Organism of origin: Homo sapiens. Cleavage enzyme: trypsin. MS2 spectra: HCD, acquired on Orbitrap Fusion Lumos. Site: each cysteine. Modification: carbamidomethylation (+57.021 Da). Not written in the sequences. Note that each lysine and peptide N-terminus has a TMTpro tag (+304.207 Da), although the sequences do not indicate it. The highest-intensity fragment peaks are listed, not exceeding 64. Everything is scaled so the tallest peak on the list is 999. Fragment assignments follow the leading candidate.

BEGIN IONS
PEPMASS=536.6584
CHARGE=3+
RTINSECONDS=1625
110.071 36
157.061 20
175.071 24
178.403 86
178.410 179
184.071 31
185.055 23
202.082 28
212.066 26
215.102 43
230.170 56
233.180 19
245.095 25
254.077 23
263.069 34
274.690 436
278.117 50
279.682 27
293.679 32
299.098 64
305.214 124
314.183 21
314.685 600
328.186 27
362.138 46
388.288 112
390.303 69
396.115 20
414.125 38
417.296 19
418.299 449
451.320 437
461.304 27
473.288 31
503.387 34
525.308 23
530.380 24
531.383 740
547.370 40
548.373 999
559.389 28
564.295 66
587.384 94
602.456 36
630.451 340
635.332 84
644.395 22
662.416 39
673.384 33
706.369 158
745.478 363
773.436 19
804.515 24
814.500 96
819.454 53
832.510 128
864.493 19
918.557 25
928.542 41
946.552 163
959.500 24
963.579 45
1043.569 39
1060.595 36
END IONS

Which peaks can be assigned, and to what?
451.320  y1
548.373  y2
274.690  y2^2
662.416  y3
418.299  b1
531.383  b2
630.451  b3
745.478  b4
832.510  b5
946.552  b6
1060.595  b7
814.500  b5-H2O
928.542  b6-H2O
1043.569  b7-NH3
390.303  a1
503.387  a2
602.456  a3
804.515  a5
918.557  a6
184.071  SN-H2O internal
202.082  SN internal
215.102  VD internal
328.186  LVD internal
305.214  cleaved tag

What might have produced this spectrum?
LLVDSNNPK (confidence 0.99)

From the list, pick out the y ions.
y1, y2 and y3.

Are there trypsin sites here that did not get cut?
No.